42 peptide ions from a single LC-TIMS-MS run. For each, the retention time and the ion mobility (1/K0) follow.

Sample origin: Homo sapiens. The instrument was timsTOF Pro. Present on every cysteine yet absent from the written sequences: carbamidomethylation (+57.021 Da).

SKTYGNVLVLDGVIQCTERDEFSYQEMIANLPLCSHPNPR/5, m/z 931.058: 42.5 min, 1/K0 1.121
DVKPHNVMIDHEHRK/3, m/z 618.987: 7.2 min, 1/K0 0.902
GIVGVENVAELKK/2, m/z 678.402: 19.9 min, 1/K0 1.013
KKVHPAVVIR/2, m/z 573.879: 7.1 min, 1/K0 0.907
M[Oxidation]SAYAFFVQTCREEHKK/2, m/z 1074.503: 18.6 min, 1/K0 1.276
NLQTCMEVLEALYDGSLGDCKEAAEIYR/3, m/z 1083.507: 44.2 min, 1/K0 1.087
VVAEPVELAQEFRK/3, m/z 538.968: 26.0 min, 1/K0 0.863
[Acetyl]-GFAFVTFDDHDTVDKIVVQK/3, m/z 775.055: 35.8 min, 1/K0 1.009
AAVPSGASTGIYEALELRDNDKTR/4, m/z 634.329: 26.3 min, 1/K0 0.929
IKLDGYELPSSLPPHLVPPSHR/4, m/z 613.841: 30.1 min, 1/K0 0.913
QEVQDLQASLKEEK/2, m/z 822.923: 16.0 min, 1/K0 1.127
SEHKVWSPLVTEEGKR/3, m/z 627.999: 14.1 min, 1/K0 0.934
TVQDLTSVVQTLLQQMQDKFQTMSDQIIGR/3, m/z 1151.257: 47.4 min, 1/K0 1.213
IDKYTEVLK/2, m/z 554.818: 13.6 min, 1/K0 0.925
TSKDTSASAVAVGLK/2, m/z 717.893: 12.6 min, 1/K0 1.029
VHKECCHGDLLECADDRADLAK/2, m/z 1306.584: 14.1 min, 1/K0 1.270
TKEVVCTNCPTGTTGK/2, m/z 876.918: 8.5 min, 1/K0 1.083
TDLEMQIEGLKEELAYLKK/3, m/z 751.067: 37.8 min, 1/K0 1.012
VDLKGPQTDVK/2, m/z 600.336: 11.0 min, 1/K0 0.962
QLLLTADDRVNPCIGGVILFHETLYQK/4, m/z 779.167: 38.9 min, 1/K0 1.054
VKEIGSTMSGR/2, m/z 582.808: 8.3 min, 1/K0 0.901
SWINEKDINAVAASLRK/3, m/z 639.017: 29.3 min, 1/K0 0.924
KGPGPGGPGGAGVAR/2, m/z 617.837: 7.6 min, 1/K0 0.935
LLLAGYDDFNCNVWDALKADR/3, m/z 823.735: 38.6 min, 1/K0 1.011
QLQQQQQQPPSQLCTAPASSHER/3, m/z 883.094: 12.8 min, 1/K0 0.976
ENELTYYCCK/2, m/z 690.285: 15.6 min, 1/K0 0.982
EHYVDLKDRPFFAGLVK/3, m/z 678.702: 27.0 min, 1/K0 0.956
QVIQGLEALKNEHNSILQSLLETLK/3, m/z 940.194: 43.6 min, 1/K0 1.143
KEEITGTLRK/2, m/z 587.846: 7.8 min, 1/K0 0.908
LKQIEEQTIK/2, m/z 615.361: 10.4 min, 1/K0 0.947
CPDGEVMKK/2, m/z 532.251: 6.9 min, 1/K0 0.886
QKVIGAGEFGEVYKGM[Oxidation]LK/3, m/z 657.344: 19.1 min, 1/K0 0.944
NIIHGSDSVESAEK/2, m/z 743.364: 10.3 min, 1/K0 1.011
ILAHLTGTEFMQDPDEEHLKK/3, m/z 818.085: 21.8 min, 1/K0 1.004
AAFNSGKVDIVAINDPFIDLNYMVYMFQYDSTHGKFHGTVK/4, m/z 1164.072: 46.4 min, 1/K0 1.244
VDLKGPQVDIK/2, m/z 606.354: 16.9 min, 1/K0 0.949
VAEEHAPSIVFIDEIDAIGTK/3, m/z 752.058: 36.4 min, 1/K0 0.951
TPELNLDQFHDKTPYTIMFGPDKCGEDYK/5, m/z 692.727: 31.7 min, 1/K0 0.984
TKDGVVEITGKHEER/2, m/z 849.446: 8.2 min, 1/K0 1.064
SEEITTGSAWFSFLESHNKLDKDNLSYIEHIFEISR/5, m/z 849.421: 44.6 min, 1/K0 1.069
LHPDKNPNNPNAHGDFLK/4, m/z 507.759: 10.5 min, 1/K0 0.916
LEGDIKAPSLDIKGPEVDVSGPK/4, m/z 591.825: 25.6 min, 1/K0 0.965